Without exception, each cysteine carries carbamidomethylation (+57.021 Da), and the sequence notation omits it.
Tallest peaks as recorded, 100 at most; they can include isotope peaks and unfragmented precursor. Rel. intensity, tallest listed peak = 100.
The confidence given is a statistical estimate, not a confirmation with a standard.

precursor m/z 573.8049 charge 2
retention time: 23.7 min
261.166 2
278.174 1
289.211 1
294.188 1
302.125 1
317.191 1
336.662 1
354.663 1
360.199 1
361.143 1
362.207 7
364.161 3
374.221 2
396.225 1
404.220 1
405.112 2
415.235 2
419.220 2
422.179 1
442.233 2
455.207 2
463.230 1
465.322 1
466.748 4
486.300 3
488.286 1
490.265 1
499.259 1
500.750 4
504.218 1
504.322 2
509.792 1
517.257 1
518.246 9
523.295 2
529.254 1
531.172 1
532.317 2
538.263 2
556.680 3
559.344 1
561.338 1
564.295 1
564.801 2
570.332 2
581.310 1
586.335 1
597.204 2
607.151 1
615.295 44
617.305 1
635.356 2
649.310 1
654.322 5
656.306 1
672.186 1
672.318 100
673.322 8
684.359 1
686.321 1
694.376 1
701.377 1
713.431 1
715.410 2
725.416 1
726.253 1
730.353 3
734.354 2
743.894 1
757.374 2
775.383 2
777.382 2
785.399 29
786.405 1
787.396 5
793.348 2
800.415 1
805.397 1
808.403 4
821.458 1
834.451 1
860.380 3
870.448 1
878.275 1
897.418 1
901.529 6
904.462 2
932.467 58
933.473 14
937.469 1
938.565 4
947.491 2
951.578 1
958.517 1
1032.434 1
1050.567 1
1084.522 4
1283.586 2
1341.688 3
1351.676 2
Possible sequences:
#1 TIFIGPPGCGK (0.99)
Modified residues: only the fixed ones
Chemical formula: C52H83N13O14S
Monoisotopic mass: 1145.5903 Da
Explained intensity: 66%
Cleavages seen: 6 of 10
Marked peaks:
364.161: y3
518.246: y5
615.295: y6
672.318: y7
336.662: y7²⁺
785.399: y8
932.467: y9
466.748: y9²⁺
362.207: b3
532.317: b5
504.322: a5
564.801: precursor-H2O²⁺
415.235: FIGP internal
673.322: y7 iso1
786.405: y8 iso1
933.473: y9 iso1

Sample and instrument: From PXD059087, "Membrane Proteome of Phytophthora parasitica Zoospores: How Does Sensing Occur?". Species of origin: Phytophthora nicotianae. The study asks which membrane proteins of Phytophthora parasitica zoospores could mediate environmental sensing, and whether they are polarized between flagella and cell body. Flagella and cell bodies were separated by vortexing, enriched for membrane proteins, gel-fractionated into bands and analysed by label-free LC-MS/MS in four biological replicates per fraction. Experimental condition: material: zoospore flagella membrane fraction; time: zoospore stage; medium: V8 liquid medium, then 2% water agar for 7 days, zoospores released in water; extract: membrane-enriched (Mem-PER), SDS-PAGE gel band in-gel tryptic digest. The digesting enzyme was trypsin. Spectra from timsTOF Pro.